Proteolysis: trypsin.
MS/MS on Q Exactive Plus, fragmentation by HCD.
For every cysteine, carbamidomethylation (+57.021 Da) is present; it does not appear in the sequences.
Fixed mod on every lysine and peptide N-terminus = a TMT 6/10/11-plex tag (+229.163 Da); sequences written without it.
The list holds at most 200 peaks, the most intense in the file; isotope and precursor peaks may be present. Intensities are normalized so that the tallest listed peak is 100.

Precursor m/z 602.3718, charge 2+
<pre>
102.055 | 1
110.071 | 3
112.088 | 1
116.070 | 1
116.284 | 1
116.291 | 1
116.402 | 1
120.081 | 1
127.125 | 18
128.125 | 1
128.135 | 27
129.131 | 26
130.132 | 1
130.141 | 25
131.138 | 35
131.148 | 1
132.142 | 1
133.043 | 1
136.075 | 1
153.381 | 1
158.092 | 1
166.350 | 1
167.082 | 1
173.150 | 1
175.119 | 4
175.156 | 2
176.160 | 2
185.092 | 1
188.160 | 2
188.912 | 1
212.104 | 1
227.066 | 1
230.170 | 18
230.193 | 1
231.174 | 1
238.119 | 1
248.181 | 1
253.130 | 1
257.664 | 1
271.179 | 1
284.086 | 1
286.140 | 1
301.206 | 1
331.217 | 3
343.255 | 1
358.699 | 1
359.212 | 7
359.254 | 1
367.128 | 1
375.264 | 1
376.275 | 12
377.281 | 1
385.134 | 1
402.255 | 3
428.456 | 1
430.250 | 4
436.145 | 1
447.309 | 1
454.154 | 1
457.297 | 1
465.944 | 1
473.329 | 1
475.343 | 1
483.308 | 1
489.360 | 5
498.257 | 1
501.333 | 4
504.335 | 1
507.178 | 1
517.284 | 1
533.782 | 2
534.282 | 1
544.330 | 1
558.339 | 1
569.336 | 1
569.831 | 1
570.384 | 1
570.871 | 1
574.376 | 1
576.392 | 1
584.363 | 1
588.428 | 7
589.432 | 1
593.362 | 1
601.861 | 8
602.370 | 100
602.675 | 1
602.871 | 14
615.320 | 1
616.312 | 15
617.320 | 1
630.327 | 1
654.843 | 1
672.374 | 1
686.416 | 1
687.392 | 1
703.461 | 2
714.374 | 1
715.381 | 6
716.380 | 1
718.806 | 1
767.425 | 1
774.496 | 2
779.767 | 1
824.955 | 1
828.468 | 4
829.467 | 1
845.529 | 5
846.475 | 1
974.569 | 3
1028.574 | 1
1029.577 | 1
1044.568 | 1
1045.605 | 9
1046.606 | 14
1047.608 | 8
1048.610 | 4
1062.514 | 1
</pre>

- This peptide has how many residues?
  Peptide length = 7 residues.

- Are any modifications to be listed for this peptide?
  No, none to report.

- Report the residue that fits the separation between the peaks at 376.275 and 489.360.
  Gap of 113.085 observed, consistent with residue mass 113.084 for leucine or isoleucine (L/I).

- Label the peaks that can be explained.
  102.06 immonium E; 127.13 reporter ion; 128.13 reporter ion; 128.14 reporter ion; 129.13 reporter ion; 130.13 reporter ion; 130.14 reporter ion; 131.14 reporter ion; 131.15 reporter ion; 132.14 reporter ion 13C; 230.17 tag ion; 231.17 tag ion 13C; 286.14 internal-ADV; 331.22 a1; 359.21 b1; 359.25 y1-NH3; 376.28 y1; 377.28 y1 13C; 402.26 a2; 430.25 b2; 489.36 y2; 588.43 y3; 589.43 y3 13C; 593.36 prec-H2O++; 602.37 prec++; 602.87 prec++ 13C; 616.31 b4; 617.32 b4 13C; 687.39 a5; 703.46 y4; 715.38 b5; 716.38 b5 13C; 774.50 y5; 828.47 b6; 829.47 b6 13C; 845.53 y6

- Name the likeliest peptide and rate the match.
  - EAADVLK | 0.99